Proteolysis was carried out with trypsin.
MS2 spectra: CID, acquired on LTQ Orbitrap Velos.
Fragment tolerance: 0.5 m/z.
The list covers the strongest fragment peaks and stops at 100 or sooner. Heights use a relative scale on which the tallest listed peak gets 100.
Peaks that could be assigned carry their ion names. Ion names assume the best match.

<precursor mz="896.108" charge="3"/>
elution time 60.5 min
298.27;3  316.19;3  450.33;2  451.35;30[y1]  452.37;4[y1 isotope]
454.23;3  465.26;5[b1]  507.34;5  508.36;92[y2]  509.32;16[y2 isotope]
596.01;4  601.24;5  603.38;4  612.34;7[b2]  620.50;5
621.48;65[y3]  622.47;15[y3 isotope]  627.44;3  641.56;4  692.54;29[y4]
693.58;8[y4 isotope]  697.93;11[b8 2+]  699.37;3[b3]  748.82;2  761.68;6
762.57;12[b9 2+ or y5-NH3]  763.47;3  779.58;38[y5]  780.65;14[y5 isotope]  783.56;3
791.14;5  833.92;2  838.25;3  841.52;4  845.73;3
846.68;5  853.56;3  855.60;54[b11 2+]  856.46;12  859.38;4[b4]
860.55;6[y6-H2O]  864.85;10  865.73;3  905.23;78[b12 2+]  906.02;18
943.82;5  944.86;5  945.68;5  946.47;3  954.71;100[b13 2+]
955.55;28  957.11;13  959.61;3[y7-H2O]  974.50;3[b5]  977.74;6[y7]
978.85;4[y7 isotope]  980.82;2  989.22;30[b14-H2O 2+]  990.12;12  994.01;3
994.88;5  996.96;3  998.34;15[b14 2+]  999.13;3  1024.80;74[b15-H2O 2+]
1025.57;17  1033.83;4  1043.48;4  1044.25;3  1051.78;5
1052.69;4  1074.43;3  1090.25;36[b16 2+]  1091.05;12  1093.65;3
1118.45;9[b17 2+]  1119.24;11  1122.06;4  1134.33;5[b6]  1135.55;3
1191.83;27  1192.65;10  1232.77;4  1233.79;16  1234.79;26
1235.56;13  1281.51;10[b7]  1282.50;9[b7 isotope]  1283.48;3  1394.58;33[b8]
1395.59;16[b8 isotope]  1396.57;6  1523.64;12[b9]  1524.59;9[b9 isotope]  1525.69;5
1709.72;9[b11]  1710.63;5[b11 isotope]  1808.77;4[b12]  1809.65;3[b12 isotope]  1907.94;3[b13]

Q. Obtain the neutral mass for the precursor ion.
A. 2685.302 Da; that is (m/z − 1.00728) times 3.

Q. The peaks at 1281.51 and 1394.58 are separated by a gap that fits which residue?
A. The interval measures 113.07 and matches leucine or isoleucine (L/I), residue mass 113.08.

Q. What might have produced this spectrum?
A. [iTRAQ8plex]-C[Carbamidomethyl]FSC[Carbamidomethyl]DC[Carbamidomethyl]FIEGEVVSALGK[iTRAQ8plex]
Estimated confidence: 99%

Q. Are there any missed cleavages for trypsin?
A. Count: 0.

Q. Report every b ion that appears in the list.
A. b1, b2, b3, b4, b5, b6, b7, b8, b9, b11, b12, b13, b14, b16 and b17.

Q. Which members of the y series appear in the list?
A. y1, y2, y3, y4, y5 and y7.